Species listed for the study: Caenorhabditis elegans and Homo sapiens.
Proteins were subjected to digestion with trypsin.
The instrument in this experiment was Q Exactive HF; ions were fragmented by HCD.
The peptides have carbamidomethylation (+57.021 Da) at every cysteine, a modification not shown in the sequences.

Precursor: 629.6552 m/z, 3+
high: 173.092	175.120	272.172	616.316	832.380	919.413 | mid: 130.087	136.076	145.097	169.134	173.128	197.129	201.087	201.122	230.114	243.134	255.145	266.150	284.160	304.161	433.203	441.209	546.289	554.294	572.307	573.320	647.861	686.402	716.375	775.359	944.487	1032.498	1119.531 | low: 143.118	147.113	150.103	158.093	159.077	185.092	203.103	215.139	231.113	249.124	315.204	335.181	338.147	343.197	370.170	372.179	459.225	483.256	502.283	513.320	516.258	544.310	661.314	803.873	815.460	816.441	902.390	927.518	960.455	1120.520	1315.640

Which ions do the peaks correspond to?
175.120 -> y1, 304.161 -> y2, 433.203 -> y3, 546.289 -> y4, 661.314 -> y5, 775.359 -> y6, 832.380 -> y7, 919.413 -> y8, 1032.498 -> y9, 1119.531 -> y10, 1315.640 -> y12, 173.092 -> b2, 230.114 -> b3, 343.197 -> b4, 572.307 -> b7, 158.093 -> y1-NH3, 902.390 -> y8-NH3, 483.256 -> b6-H2O, 554.294 -> b7-H2O, 145.097 -> a2, 315.204 -> a4, 544.310 -> a7, 159.077 -> internal SA, 169.134 -> internal PV-CO, 173.128 -> internal IS-CO, 197.129 -> internal PV, 201.122 -> internal IS, 215.139 -> internal LE-CO, 243.134 -> internal LE, 266.150 -> internal PVS-H2O, 284.160 -> internal PVS, 372.179 -> internal LEE

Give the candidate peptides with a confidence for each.
TAGISAAPVSISGNDLEER
P(correct): 0.99
Competing matches: none found

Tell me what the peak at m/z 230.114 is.
The peak at m/z 230.114 is the ion b3, which here means the first 3 residues (TAG), charge 1+.

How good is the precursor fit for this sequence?
Against the calculated m/z of 629.6533, the error is +3.0 ppm.

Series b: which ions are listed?
b2, b3, b4 and b7.

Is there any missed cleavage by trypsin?
None were missed.